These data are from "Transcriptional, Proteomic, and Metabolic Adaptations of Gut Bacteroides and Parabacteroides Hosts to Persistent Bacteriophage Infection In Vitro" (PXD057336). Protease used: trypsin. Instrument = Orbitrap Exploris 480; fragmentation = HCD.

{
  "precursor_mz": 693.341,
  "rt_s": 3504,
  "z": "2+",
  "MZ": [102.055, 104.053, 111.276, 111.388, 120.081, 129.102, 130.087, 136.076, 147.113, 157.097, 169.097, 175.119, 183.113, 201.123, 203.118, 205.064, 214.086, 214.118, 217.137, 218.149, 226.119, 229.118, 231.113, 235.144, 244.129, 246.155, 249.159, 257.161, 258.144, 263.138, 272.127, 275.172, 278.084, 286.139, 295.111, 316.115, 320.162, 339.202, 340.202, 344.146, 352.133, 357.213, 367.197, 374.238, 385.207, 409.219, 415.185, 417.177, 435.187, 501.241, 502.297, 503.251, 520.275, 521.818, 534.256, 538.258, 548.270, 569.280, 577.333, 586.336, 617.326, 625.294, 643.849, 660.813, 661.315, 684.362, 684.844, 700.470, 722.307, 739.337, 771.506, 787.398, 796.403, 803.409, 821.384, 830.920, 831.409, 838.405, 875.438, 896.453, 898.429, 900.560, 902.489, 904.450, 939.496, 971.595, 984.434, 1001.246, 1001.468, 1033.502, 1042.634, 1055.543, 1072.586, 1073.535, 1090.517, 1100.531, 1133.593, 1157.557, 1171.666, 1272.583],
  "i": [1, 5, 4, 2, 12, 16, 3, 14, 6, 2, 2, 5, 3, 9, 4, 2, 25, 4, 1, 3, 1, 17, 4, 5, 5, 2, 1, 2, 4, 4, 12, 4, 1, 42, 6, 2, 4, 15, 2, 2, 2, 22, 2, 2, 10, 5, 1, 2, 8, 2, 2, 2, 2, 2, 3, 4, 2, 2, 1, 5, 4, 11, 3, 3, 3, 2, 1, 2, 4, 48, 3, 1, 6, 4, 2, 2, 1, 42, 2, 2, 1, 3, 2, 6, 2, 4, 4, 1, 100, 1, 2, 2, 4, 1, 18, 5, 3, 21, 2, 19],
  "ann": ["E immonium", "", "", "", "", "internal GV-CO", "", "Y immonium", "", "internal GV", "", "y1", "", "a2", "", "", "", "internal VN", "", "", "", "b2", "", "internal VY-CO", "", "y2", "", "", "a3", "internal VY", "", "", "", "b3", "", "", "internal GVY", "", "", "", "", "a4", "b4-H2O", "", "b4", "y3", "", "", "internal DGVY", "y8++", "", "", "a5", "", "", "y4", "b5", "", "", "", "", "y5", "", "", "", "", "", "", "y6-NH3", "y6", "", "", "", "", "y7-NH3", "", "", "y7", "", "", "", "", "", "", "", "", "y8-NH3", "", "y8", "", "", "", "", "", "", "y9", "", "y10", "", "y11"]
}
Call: IDGVYVNSEYAR
How sure: 0.99
Not ruled out: none found
Modifications: none
Chemical formula: C61H92N16O21
Calculated mass: 1384.6623 Da
Backbone bonds with an ion: 11 of 11
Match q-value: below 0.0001
Residues whose order the peaks leave open: none
Likely also present: VDEAAEALKQIAK, 2+, precursor 693.38. Ions: y1 147.11, y2 218.15, b3 344.15, b4 415.19, y6 700.47, y7 771.51, b10 1055.54, y11 1171.67